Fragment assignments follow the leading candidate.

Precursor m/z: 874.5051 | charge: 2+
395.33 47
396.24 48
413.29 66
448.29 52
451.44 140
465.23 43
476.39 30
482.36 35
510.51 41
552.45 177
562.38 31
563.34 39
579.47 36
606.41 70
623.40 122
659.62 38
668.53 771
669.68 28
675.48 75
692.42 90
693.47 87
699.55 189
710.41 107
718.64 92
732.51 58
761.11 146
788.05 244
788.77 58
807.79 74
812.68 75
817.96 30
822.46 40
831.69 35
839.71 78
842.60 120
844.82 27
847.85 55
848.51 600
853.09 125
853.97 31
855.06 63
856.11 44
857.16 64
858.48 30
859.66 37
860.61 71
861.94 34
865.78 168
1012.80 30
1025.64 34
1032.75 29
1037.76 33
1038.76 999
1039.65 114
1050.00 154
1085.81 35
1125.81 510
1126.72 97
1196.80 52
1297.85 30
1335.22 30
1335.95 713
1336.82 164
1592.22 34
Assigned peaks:
451.44	y1 +K[+304.2071]
552.45	y2 +T
699.55	y3 +F
812.68	y4 +L
1038.76	y6 +PE
1125.81	y7 +S
1335.95	y9 +PI
668.53	y9++
732.51	y10++ +Q
761.11	y11++ +G
413.29	b4
510.51	b5 +P
623.40	b6 +I
710.41	b7 +S
1196.80	b11
1297.85	b12 +T
395.33	b4-H2O
396.24	b4-NH3
606.41	b6-NH3
692.42	b7-H2O
1032.75	b10-NH3
482.36	a5
865.78	parent-H2O++
1039.65	y6 isotope
1126.72	y7 isotope
1336.82	y9 isotope
Assignment: INGQPISPELFTK[+304.2071]
Certainty: 99%
Elemental formula: C74[13C]7H131N17[15N]2O23 | Mass error: +6.6 ppm | Matched intensity: 65% | Cleavages seen: 10 of 12 | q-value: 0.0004 | Source protein: Folylpolyglutamate synthase, mitochondrial (FPGS, Q05932) | Neutral mass: 1746.996 Da

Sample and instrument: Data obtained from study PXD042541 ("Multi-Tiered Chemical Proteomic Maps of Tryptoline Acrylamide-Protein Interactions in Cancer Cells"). The sample is from Homo sapiens. Sample conditions: strain: Ramos; material: cells. Digest: trypsin. MS/MS fragmentation: CID. Low-resolution MS/MS; allow 0.5 m/z on fragment masses.